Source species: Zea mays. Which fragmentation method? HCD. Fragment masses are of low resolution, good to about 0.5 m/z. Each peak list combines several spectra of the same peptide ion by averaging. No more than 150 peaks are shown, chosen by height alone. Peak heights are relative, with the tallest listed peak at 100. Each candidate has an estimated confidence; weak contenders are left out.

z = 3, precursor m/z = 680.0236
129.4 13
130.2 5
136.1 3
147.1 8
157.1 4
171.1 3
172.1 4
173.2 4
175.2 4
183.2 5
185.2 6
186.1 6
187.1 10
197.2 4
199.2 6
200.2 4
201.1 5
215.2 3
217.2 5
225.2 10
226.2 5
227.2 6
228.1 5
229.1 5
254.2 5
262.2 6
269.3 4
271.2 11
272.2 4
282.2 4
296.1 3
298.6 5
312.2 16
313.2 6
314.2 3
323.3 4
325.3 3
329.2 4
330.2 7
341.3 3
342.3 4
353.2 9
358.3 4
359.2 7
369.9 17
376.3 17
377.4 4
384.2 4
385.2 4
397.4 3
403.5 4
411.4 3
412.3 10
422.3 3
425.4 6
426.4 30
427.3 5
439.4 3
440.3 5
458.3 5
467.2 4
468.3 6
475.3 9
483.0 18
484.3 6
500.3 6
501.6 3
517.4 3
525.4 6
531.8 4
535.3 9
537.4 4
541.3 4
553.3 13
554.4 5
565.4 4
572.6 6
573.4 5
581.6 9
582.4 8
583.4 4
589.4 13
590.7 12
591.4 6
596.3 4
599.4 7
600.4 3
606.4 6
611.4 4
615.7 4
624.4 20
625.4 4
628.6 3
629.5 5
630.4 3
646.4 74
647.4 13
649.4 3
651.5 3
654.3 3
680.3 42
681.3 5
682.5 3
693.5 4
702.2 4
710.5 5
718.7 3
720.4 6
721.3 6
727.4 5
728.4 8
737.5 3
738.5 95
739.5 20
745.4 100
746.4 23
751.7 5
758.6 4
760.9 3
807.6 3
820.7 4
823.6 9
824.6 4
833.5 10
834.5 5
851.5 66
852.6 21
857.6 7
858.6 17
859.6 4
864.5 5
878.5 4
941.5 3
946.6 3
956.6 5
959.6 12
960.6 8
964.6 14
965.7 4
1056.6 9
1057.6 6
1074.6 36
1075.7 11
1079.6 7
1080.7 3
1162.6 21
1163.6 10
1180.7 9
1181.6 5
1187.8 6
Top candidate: SHGASLANIIDTIVGNVNDK
How sure: 99%
Next best: n/a
Chemical formula: C86H144N26O31 | Matched intensity: 60%
Peak assignments:
ion	m/z
y7	745.4
b8	738.5
y6	646.4
b9	851.5
y10	1074.6
b9++	426.4
y7 iso1	746.4
b9 iso1	852.6
b12-H2O	1162.6
b7	624.4
b8 iso1	739.5
b10++	483.0
y8	858.6
b8++	369.9
y3	376.3
b10	964.6
y5	589.4
b6	553.3
b12++	590.7
y9	959.6
y10 iso1	1075.7
b9-H2O	833.5
a5	412.3
b12-H2O iso1	1163.6
b2	225.2
b12	1180.7
b4	353.2
y4	475.3
b6-H2O	535.3
y10-H2O	1056.6
y1	147.1
y9 iso1	960.6
b11	1079.6
y11	1187.8
y10-H2O iso1	1057.6
y2	262.2
b12 iso1	1181.6
b5	440.3
b6 iso1	554.4
y8 iso1	859.6
y3-H2O	358.3
a2	197.2
b7 iso1	625.4
b10 iso1	965.7
y3 iso1	377.4
b3	282.2
b11 iso1	1080.7
b5-H2O	422.3